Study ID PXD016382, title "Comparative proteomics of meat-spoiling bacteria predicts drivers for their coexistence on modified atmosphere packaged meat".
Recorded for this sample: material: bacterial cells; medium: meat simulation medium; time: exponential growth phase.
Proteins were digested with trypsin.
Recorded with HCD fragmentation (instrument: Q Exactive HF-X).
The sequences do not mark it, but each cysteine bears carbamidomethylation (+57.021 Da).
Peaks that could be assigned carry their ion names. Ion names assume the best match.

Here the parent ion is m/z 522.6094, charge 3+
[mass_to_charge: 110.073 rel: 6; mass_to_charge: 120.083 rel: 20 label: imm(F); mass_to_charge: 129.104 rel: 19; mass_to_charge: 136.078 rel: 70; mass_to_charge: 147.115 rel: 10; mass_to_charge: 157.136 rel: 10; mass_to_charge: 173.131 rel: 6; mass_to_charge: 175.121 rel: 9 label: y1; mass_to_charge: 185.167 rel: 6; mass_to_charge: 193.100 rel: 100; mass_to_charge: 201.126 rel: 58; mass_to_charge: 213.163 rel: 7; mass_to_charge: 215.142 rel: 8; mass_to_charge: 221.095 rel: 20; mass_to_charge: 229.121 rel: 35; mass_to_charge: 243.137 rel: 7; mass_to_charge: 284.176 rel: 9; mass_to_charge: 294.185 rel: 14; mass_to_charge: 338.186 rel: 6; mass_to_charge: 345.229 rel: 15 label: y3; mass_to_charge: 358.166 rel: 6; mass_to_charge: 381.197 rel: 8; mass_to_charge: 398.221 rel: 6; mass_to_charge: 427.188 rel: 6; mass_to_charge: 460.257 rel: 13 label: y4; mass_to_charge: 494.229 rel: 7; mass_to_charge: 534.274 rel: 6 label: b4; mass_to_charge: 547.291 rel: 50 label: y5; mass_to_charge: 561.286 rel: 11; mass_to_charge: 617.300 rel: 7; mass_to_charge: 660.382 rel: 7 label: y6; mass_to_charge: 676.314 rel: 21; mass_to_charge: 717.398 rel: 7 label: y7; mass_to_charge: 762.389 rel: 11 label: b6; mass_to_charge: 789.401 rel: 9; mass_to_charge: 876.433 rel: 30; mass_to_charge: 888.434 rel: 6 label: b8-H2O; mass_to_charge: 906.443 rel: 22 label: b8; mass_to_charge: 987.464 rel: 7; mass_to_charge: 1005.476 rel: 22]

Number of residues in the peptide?
14 residues long.

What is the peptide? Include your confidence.
ERFTLDSGLSDAVR (very strong)
Likely also present: GYIDIESIDYNHK (3+, m/z 522.92): 147.115 y1, 221.095 b2, 284.176 y2, 398.221 y3, 561.286 y4, 676.314 y5, 789.401 y6, 876.433 y7, 1005.476 y8